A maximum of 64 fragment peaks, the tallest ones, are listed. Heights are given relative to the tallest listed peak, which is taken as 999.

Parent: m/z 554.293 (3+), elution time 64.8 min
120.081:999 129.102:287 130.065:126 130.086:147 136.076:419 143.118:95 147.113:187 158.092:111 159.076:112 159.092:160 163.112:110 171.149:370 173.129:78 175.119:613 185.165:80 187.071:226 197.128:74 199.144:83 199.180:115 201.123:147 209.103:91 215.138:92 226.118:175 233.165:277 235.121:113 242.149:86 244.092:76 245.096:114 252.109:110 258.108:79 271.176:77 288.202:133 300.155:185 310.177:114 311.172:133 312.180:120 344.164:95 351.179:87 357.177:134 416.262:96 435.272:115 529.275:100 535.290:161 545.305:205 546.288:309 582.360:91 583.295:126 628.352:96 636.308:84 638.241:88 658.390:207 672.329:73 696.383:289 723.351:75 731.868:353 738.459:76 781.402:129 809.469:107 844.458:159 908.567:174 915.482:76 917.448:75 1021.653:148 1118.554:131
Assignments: 175.12 y1 +R, 312.18 y2 +H, 546.29 y4 +PH, 1118.55 y9, 731.87 y12(2+) +TSR, 781.40 y13(2+) +V, 199.14 b2 +VV, 158.09 y1-NH3, 723.35 y12-NH3(2+), 171.15 a2, 120.08 imm F
What it could be:
* VVTSRPEAFQPHHR, 0.80
Observed mass: 1659.857 Da

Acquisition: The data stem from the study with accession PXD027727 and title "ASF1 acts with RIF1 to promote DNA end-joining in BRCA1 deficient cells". Taxon: Homo sapiens. Conditions of this sample: strain: HEK293T; material: cells; genotype: overexpression of SFB-tagged ASF1B; treatment: bait: SFB-ASF1B; extract: tandem affinity purification. The peptides result from digestion with trypsin. Which instrument and fragmentation? Q Exactive HF and HCD.